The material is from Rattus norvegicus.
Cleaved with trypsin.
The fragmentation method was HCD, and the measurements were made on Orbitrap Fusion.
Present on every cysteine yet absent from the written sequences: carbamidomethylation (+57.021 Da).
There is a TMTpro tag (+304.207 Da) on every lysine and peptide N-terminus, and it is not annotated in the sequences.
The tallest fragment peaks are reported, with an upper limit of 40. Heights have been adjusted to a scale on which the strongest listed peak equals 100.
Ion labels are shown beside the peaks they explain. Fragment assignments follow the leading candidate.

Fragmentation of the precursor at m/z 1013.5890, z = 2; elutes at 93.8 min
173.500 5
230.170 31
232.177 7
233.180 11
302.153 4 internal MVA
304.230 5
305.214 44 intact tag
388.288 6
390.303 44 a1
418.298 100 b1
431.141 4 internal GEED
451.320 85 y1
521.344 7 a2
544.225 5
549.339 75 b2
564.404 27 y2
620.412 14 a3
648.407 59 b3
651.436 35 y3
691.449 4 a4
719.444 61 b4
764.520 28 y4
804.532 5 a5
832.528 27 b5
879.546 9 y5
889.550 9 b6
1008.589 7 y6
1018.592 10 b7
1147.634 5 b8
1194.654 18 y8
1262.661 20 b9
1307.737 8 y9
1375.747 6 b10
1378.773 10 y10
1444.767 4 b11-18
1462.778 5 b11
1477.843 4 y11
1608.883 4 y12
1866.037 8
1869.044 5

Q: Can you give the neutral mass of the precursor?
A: Neutral mass: 2025.163 Da; formula: (m/z − 1.00728) × 2.

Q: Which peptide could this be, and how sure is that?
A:
  IMVALGEEDLSIK | 99%

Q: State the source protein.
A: [Pyruvate dehydrogenase (acetyl-transferring)] kinase isozyme 2, mitochondrial (Pdk2, Q64536), residues 275 to 287.

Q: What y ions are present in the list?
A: y1, y2, y3, y4, y5, y6, y8, y9, y10, y11 and y12.

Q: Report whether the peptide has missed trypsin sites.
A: It has none.